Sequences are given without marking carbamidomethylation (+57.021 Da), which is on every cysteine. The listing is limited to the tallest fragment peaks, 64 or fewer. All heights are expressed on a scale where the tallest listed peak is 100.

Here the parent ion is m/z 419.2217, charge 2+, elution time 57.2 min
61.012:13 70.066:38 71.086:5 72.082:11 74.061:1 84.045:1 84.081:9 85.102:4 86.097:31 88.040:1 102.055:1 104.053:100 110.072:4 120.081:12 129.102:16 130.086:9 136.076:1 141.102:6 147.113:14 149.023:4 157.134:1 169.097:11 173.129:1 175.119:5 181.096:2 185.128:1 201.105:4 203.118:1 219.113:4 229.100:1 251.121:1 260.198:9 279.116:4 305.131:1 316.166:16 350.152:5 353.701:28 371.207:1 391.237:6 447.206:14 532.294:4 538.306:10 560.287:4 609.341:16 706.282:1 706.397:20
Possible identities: {"MPAFMLK": "99%"}
Matched intensity: 86%; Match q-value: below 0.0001; From protein: NAD dependent epimerase/dehydratase family protein (MXAN_0892, Q1DDX0); Location: 251-257; Protein's organism: Myxococcus xanthus; Measured neutral mass: 836.429 Da; Stretches of unproven order: none
Peak annotations:
| m/z | ion |
|---|---|
| 70.066 | imm P |
| 84.081 | imm K-NH3 |
| 86.097 | imm L/I |
| 104.053 | imm M |
| 120.081 | imm F |
| 129.102 | y1-H2O |
| 130.086 | y1-NH3 |
| 141.102 | internal-PA-CO |
| 147.113 | y1 |
| 169.097 | internal-PA |
| 201.105 | a2 |
| 219.113 | internal-AF |
| 229.100 | b2 |
| 251.121 | internal-FM-CO |
| 260.198 | y2 |
| 279.116 | internal-FM |
| 316.166 | internal-PAF |
| 350.152 | internal-AFM |
| 353.701 | y6++ |
| 391.237 | y3 |
| 447.206 | b4 |
| 538.306 | y4 |
| 560.287 | internal-PAFML |
| 609.341 | y5 |
| 706.397 | y6 |

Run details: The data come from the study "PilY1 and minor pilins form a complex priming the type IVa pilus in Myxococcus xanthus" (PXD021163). This one is from Myxococcus xanthus DK 1622. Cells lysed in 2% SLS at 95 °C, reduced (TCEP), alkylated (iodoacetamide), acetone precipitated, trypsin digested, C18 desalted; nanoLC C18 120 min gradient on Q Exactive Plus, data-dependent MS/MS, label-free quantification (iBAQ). Recorded for this sample: strain: DK1622 derivative. Digest: trypsin.